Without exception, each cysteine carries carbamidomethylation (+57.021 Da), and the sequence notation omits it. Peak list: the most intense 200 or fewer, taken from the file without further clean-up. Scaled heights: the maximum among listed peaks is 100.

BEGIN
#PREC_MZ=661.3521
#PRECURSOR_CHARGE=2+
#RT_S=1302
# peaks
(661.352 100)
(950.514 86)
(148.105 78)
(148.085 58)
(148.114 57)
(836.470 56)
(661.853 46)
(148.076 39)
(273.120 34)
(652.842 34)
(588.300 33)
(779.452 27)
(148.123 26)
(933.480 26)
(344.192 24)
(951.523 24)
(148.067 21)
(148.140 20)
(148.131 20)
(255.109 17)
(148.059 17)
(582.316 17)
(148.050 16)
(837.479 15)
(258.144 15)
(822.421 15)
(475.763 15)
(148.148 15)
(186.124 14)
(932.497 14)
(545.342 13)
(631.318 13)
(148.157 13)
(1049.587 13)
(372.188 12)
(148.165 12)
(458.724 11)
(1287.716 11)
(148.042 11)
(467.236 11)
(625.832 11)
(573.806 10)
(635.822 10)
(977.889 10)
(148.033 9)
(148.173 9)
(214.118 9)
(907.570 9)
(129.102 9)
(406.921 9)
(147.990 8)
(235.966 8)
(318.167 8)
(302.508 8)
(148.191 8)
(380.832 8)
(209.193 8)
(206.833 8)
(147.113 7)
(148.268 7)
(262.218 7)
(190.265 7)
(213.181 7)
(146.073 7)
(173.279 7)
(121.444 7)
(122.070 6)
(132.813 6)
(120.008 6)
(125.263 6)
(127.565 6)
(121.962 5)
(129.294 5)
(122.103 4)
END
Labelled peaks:
  129.102 y1-H2O
  147.113 y1
  255.109 b3-H2O
  258.144 y2-H2O
  273.120 b3
  344.192 a4
  372.188 b4
  458.724 b9-NH3++
  467.236 b9++
  475.763 y8++
  545.342 y4
  573.806 y10-NH3++
  582.316 y10++
  588.300 b11++
  625.832 y11++
  652.842 parent-NH3++
  661.352 parent++
  661.853 parent++ 13C
  779.452 y6
  836.470 y7
  837.479 y7 13C
  932.497 y8-H2O
  950.514 y8
  951.523 y8 13C
  1049.587 y9
Possible peptides:
  ASNVNGPHRIEK, 99%
Calculated monoisotopic mass: 1320.6898 Da
Precursor neutral mass: 1320.690 Da
Order taken from the database: P7-H8, I10-E11

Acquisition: The digesting enzyme was trypsin. Analysis was carried out on Orbitrap Fusion.